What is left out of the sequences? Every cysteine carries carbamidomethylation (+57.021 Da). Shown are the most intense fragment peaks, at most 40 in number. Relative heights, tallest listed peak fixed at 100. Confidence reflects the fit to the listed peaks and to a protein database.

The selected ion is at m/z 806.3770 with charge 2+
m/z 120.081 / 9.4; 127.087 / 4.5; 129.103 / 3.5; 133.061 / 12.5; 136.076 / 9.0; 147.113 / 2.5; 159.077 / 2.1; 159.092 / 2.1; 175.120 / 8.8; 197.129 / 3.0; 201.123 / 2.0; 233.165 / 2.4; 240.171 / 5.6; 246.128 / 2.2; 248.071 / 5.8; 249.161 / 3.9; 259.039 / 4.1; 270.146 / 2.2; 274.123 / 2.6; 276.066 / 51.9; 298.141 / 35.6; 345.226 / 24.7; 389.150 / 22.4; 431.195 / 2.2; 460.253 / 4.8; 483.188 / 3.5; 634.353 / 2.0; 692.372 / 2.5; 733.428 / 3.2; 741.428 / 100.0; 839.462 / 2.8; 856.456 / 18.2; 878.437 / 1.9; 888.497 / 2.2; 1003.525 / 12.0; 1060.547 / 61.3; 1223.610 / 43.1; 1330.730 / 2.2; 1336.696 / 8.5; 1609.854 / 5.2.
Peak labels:
  175.12 y1
  345.23 y3
  460.25 y4
  741.43 y7
  856.46 y8
  1003.53 y9
  1060.55 y10
  1223.61 y11
  1336.70 y12
  276.07 b2
  389.15 b3
  248.07 a2
  246.13 int. CL-CO
  274.12 int. CL
  431.20 int. FDPA
  483.19 int. YGFD
  120.08 F immonium
  136.08 Y immonium
Proposed peptides:
1. DCLYGFDPALDGLR (99%)
PTMs: only the fixed ones | Calculated monoisotopic mass: 1610.7399 Da | Error: -0.3 ppm | Bonds covered: 9 of 13 | Protein match: tRNA uridine(34) hydroxylase (trhO, A0A7H8UJ22) | Protein positions: 81-94 | Species: Enterobacter cloacae | Observed mass: 1610.739 Da | Residues whose order the peaks leave open: D1-C2, P8-L10, G12-L13

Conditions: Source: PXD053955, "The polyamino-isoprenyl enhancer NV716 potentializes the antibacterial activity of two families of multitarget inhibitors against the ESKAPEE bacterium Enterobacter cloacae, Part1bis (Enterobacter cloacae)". The sample is from Enterobacter cloacae. Recorded for this sample: strain: ATCC 23355; material: cell lysate; extract: streptavidin enrichment of click-labelled proteins. The digestion used trypsin. Acquisition was done on Q Exactive Plus. Fragment peaks have been charge-reduced to 1+ wherever their charge could be determined.